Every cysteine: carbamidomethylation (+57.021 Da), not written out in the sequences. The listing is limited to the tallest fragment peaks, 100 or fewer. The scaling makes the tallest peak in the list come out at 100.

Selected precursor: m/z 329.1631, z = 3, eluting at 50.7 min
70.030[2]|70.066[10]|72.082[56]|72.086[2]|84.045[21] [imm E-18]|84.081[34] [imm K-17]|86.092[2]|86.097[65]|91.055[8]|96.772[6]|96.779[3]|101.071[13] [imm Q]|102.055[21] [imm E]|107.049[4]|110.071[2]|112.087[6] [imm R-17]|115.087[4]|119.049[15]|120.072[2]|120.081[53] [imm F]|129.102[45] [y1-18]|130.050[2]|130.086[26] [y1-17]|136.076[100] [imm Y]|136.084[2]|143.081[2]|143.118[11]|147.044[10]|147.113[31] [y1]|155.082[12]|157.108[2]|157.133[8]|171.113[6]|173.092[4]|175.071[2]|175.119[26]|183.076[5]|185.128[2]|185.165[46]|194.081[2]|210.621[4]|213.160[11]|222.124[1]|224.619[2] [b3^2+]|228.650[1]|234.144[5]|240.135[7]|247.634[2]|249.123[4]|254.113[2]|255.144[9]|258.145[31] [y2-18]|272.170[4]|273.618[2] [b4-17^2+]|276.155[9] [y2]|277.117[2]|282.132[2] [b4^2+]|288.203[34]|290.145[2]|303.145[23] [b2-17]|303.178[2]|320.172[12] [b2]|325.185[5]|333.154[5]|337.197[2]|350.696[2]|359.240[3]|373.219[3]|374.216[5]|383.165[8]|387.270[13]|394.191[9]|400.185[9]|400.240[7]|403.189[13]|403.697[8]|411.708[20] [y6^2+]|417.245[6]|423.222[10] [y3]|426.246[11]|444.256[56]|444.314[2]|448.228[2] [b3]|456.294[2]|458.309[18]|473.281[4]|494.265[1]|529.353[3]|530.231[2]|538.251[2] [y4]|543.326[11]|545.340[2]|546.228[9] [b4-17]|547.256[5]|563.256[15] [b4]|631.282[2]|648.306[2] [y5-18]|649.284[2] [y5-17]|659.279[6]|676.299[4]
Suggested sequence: YRQDFEK
Confidence: 99%
Modified residues: none; Formula: C44H64N12O14; Theoretical neutral mass: 984.4665 Da; Precursor mass error: +1.0 ppm; Precursor neutral mass: 984.467 Da

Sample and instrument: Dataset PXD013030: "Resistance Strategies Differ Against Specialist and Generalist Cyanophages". Sample details: organism: Synechococcus; treatment: cyanophage infection. Digestion protease: trypsin. Instrument: Q Exactive; fragmentation: HCD.